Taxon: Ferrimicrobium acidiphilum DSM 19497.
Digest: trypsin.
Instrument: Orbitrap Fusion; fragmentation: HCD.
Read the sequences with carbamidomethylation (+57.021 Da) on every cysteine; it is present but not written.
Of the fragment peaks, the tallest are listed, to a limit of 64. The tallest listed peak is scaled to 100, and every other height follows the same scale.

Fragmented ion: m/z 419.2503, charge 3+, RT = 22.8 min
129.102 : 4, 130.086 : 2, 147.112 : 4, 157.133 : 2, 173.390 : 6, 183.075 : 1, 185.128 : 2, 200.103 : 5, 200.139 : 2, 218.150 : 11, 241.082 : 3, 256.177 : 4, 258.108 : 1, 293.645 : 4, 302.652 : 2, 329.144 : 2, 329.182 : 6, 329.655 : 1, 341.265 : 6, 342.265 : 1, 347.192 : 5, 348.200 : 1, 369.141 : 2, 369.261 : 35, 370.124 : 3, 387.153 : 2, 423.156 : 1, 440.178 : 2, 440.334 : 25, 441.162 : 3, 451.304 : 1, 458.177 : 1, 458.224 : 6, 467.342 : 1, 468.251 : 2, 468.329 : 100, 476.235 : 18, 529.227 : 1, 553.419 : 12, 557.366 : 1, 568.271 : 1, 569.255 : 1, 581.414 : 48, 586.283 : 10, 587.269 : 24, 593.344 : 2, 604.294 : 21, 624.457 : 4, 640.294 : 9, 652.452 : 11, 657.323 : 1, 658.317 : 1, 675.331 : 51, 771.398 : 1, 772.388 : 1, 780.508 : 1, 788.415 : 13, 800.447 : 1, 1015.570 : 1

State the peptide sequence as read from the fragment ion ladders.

The precursor at m/z 419.2503 with charge 3+ has a neutral mass of 1254.729 Da.

Here is the y series, read from the C-terminus and starting from water plus a proton (19.018):
y1 147.112: +128.094 = K
y2 218.150: +71.038 = A
y3 347.192: +129.042 = E
y4 476.235: +129.043 = E
y5 604.294: +128.059 = Q
y6 675.331: +71.037 = A
y7 788.415: +113.084 = L/I
Remainder from the last y ion to MH+: 467.32 = an unassigned stretch

Starting from a proton (1.007), the b series reads from the N-terminus:
b2 256.177: +255.170 = tentatively R + V, order unknown
b3 369.261: +113.084 = L/I
b4 468.329: +99.068 = V
b5 581.414: +113.085 = L/I
b6 652.452: +71.038 = A
b7 780.508: +128.056 = Q

Combined: [255.170 Da]LVLAQEEAK. These steps give only the mass of each gap. L = Leu or Ile.

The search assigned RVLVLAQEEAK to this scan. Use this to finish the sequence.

The gap of 255.170 is RV, calculated 255.170.
Calculated mass 1254.730 Da; observed 1254.729 Da.

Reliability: 99%
Assigned peaks: 129.102 y1-H2O; 130.086 y1-NH3; 147.112 y1; 157.133 int LA-CO; 185.128 int LA; 200.103 int AQ; 200.139 y2-H2O; 218.150 y2; 256.177 b2; 258.108 int QE; 293.645 y5-H2O++; 302.652 y5++; 329.144 int AQE; 329.182 y3-H2O; 329.655 y6-NH3++; 341.265 a3; 347.192 y3; 369.141 int QEE-H2O; 369.261 b3; 387.153 int QEE; 440.334 a4; 451.304 b4-NH3; 458.224 y4-H2O; 468.329 b4; 476.235 y4; 553.419 a5; 581.414 b5; 586.283 y5-H2O; 587.269 y5-NH3; 604.294 y5; 624.457 a6; 652.452 b6; 657.323 y6-H2O; 675.331 y6; 780.508 b7; 788.415 y7